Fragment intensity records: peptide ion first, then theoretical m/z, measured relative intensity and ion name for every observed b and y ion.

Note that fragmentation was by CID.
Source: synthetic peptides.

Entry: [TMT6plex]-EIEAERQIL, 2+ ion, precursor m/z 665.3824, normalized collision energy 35
599.835 [100] <b8^2>; 601.339 [80] <b3>; 543.293 [66] <b7^2>; 529.346 [48] <y4>; 801.419 [46] <b5>; 479.264 [37] <b6^2>; 729.425 [33] <y6>; 971.552 [29] <y8>; 359.213 [27] <b1>; 472.297 [19] <b2>;
672.377 [18] <b4>; 858.468 [17] <y7>; 957.520 [8] <b6>; 658.388 [4] <y5>; 245.186 [2] <y2>; 429.738 [2] <y7^2>; 486.280 [2] <y8^2>; 329.698 [1] <y5^2>; 365.216 [1] <y6^2>; 1085.579 [1] <b7>

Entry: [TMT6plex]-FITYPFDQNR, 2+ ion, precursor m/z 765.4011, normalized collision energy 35
1113.582 [100] <b7>; 417.220 [90] <y3>; 1040.480 [54] <y8>; 776.369 [50] <y6>; 377.239 [45] <b1>; 490.323 [42] <b2>; 591.370 [41] <b3>; 1153.564 [40] <y9>; 754.434 [38] <b4>; 939.432 [27] <y7>;
998.555 [10] <b6>; 1355.683 [9] <b9>; 532.247 [5] <y4>; 1241.640 [5] <b8>; 577.285 [3] <y9^2>; 679.316 [3] <y5>; 289.162 [2] <y2>; 470.220 [2] <y7^2>; 851.486 [1] <b5>

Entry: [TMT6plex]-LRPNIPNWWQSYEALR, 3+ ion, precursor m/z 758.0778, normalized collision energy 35
738.378 [100] <y6>; 957.497 [97] <b13^2>; 610.859 [87] <b8^2>; 866.437 [78] <y7>; 1052.516 [71] <y8>; 517.819 [67] <b7^2>; 993.015 [54] <b14^2>; 703.898 [44] <b9^2>; 767.928 [38] <b10^2>; 1034.631 [37] <b7>;
823.535 [35] <b5>; 651.346 [31] <y5>; 725.349 [31] <y11^2>; 359.240 [29] <y3>; 811.444 [28] <b11^2>; 1049.557 [24] <b15^2>; 1220.710 [22] <b8>; 1238.595 [20] <y9>; 1449.691 [19] <y11>; 460.798 [16] <b6^2>;
892.975 [15] <b12^2>; 488.283 [12] <y4>; 343.254 [11] <b1>; 355.729 [11] <b4^2>; 710.451 [11] <b4>; 965.490 [11] <y15^2>; 499.355 [10] <b2>; 676.823 [7] <y10^2>; 1352.638 [7] <y10>; 412.271 [6] <b5^2>;
1406.789 [6] <b9>; 288.203 [5] <y2>; 526.762 [5] <y8^2>; 619.801 [5] <y9^2>; 781.891 [5] <y12^2>; 838.913 [4] <y13^2>; 887.439 [4] <y14^2>; 920.588 [4] <b6>; 298.708 [3] <b3^2>; 369.693 [3] <y6^2>;
250.181 [1] <b2^2>; 1562.775 [1] <y12>; 1773.871 [1] <y14>

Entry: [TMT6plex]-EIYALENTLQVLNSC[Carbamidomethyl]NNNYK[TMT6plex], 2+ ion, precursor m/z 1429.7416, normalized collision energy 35
1355.657 [100] <y9>; 1242.573 [81] <y8>; 1503.826 [58] <b11>; 948.524 [53] <b6>; 706.397 [51] <b4>; 1128.531 [50] <y7>; 1404.757 [49] <b10>; 819.481 [42] <b5>; 1454.726 [41] <y10>; 1582.785 [41] <y11>;
1163.615 [37] <b8>; 635.360 [36] <b3>; 1062.567 [36] <b7>; 1616.910 [32] <b12>; 1276.699 [29] <b9>; 1695.869 [24] <y12>; 1910.959 [24] <y14>; 1041.499 [18] <y6>; 1796.916 [17] <y13>; 472.297 [16] <b2>;
1730.953 [15] <b13>; 881.468 [11] <y5>; 539.339 [10] <y2>; 653.382 [10] <y3>; 767.425 [9] <y4>; 1817.985 [5] <b14>; 791.896 [4] <y11^2>; 1112.565 [3] <y17^2>; 1978.015 [2] <b15>; 898.962 [1] <y13^2>

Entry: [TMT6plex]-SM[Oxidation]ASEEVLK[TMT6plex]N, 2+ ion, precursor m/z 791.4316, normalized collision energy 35
751.349 [100] <b5>; 725.405 [32] <b9^2>; 702.471 [9] <y4>; 1092.544 [5] <b8>; 490.319 [4] <y2>; 603.403 [4] <y3>; 831.514 [4] <y5>; 880.392 [4] <b6>; 979.460 [4] <b7>; 317.202 [3] <b1>;
960.556 [3] <y6>; 1047.588 [3] <y7>; 1118.625 [3] <y8>; 464.238 [1] <b2>; 622.307 [1] <b4>

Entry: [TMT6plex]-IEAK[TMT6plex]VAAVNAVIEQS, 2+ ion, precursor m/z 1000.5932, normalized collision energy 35
762.979 [100] <b11^2>; 713.445 [74] <b10^2>; 884.043 [58] <b13^2>; 819.521 [49] <b12^2>; 948.072 [42] <b14^2>; 677.927 [29] <b9^2>; 1240.803 [17] <b8>; 620.905 [13] <b8^2>; 900.592 [10] <b4>; 1141.734 [10] <b7>;
571.371 [9] <b7^2>; 1070.697 [9] <b6>; 1524.951 [9] <b11>; 1425.883 [6] <b10>; 1354.846 [5] <b9>; 1638.035 [4] <b12>; 472.297 [2] <b2>; 764.948 [2] <y13^2>; 1528.890 [2] <y13>; 1767.078 [2] <b13>;
343.254 [1] <b1>; 543.334 [1] <b3>; 760.384 [1] <y7>; 1657.932 [1] <y14>

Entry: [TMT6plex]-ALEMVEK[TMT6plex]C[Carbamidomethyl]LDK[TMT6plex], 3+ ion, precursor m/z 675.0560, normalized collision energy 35
824.446 [100] <b10^2>; 376.276 [44] <y1>; 561.341 [29] <y5^2>; 861.980 [24] <y10^2>; 543.334 [19] <b3>; 740.917 [19] <y8^2>; 630.375 [16] <b7^2>; 902.485 [14] <b6>; 805.438 [13] <y9^2>; 710.391 [11] <b8^2>;
764.417 [11] <y4>; 625.863 [10] <y6^2>; 773.443 [9] <b5>; 301.207 [8] <b1>; 491.303 [8] <y2>; 766.933 [8] <b9^2>; 604.387 [7] <y3>; 414.291 [6] <b2>; 1121.675 [2] <y5>

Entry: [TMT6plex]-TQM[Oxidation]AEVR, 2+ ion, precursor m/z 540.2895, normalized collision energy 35
274.187 [100] <y2>; 806.392 [82] <b5>; 175.119 [10] <y1>; 905.460 [10] <b6>; 459.276 [4] <b2>; 606.312 [3] <b3>; 677.349 [3] <b4>; 749.361 [3] <y6>; 331.218 [2] <b1>; 403.230 [2] <y3>;
474.267 [1] <y4>

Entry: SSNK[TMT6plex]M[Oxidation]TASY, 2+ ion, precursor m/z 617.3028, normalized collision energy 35
526.766 [100] <b8^2>; 483.250 [69] <b7^2>; 965.492 [51] <b7>; 269.113 [31] <y2>; 793.408 [26] <b5>; 646.372 [23] <b4>; 894.455 [23] <b6>; 447.731 [17] <b6^2>; 588.233 [12] <y5>; 530.271 [11] <y7^2>;
441.198 [10] <y4>; 340.150 [6] <y3>; 473.249 [6] <y6^2>; 573.787 [6] <y8^2>; 945.491 [6] <y6>; 397.207 [5] <b5^2>; 182.081 [4] <y1>; 1052.524 [2] <b8>; 289.114 [1] <b3>; 1059.534 [1] <y7>

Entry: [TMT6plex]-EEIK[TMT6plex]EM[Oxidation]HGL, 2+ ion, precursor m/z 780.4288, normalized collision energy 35
686.371 [100] <b7^2>; 714.881 [51] <b8^2>; 601.339 [48] <b3>; 488.255 [31] <b2>; 1087.640 [31] <b5>; 544.324 [27] <b5^2>; 958.597 [19] <b4>; 959.518 [19] <y6>; 359.213 [16] <b1>; 617.841 [15] <b6^2>;
1072.602 [13] <y7>; 326.182 [12] <y3>; 1201.645 [12] <y8>; 1234.675 [12] <b6>; 473.218 [9] <y4>; 602.260 [9] <y5>; 536.805 [4] <y7^2>; 480.263 [3] <y6^2>

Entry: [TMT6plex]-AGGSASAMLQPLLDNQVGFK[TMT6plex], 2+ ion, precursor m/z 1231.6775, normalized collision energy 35
1103.572 [100] <b10>; 1359.783 [83] <y10>; 921.536 [43] <y6>; 975.513 [35] <b9>; 862.429 [32] <b8>; 731.389 [22] <b7>; 1036.562 [20] <y7>; 1541.819 [19] <b14>; 580.366 [18] <y3>; 1200.624 [12] <b11>;
1600.926 [12] <y12>; 660.351 [11] <b6>; 679.434 [10] <y4>; 1149.646 [10] <y8>; 1313.708 [10] <b12>; 1487.842 [9] <y11>; 573.319 [8] <b5>; 1426.793 [8] <b13>; 1882.989 [8] <b17>; 502.282 [7] <b4>;
376.276 [5] <y1>; 523.344 [5] <y2>; 1731.967 [5] <y13>; 1783.921 [5] <b16>; 1890.036 [5] <y15>; 807.493 [4] <y5>; 1803.004 [3] <y14>; 1655.862 [2] <b15>; 1940.011 [2] <b18>; 680.395 [1] <y10^2>;
1081.578 [1] <y19^2>; 1262.731 [1] <y9>

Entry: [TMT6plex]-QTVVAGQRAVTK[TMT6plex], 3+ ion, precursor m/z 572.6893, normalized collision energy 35
558.345 [100] <b3>; 679.919 [92] <y11^2>; 477.323 [46] <y2>; 647.429 [40] <y4>; 657.413 [36] <b4>; 376.276 [33] <y1>; 535.319 [31] <b8^2>; 629.396 [23] <y10^2>; 728.450 [21] <b5>; 530.327 [19] <y8^2>;
358.229 [15] <b1>; 459.276 [13] <b2>; 579.861 [11] <y9^2>; 670.896 [11] <b11^2>; 494.809 [10] <y7^2>; 785.472 [9] <b6>; 576.392 [8] <y3>; 402.269 [7] <y5^2>; 913.530 [7] <b7>; 620.372 [4] <b10^2>;
988.610 [4] <y7>; 466.298 [3] <y6^2>; 188.642 [2] <y1^2>; 803.530 [2] <y5>; 1059.647 [2] <y8>; 931.589 [1] <y6>; 1158.716 [1] <y9>; 1239.737 [1] <b10>

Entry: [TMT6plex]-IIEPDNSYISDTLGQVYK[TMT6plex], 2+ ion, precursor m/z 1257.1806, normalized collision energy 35
1037.619 [100] <y7>; 585.381 [92] <b3>; 1928.980 [91] <y15>; 797.461 [84] <b5>; 1476.742 [78] <b11>; 1716.901 [77] <y13>; 1239.678 [56] <y9>; 823.488 [41] <y5>; 539.339 [33] <y2>; 1161.599 [26] <b8>;
1274.683 [26] <b9>; 456.338 [25] <b2>; 1352.762 [25] <y10>; 638.407 [23] <y3>; 1515.826 [21] <y11>; 936.572 [18] <y6>; 1875.954 [17] <b15>; 1975.022 [17] <b16>; 1152.646 [16] <y8>; 1602.858 [16] <y12>;
1690.874 [15] <b13>; 376.276 [13] <y1>; 998.536 [13] <b7>; 911.504 [10] <b6>; 1361.715 [9] <b10>; 1577.790 [9] <b12>; 964.994 [8] <y15^2>; 766.466 [7] <y4>; 1747.895 [6] <b14>; 1831.927 [4] <y14>;
682.434 [3] <b4>; 1086.057 [2] <y17^2>; 1029.515 [1] <y16^2>

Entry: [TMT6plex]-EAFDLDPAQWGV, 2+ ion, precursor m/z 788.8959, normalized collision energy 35
1216.605 [100] <b9>; 920.456 [91] <b6>; 657.336 [71] <y6>; 805.429 [35] <b5>; 772.362 [29] <y7>; 361.187 [26] <y3>; 489.246 [21] <y4>; 1088.546 [21] <b8>; 692.345 [12] <b4>; 577.318 [9] <b3>;
1000.473 [9] <y9>; 430.250 [6] <b2>; 1218.579 [6] <y11>; 359.213 [3] <b1>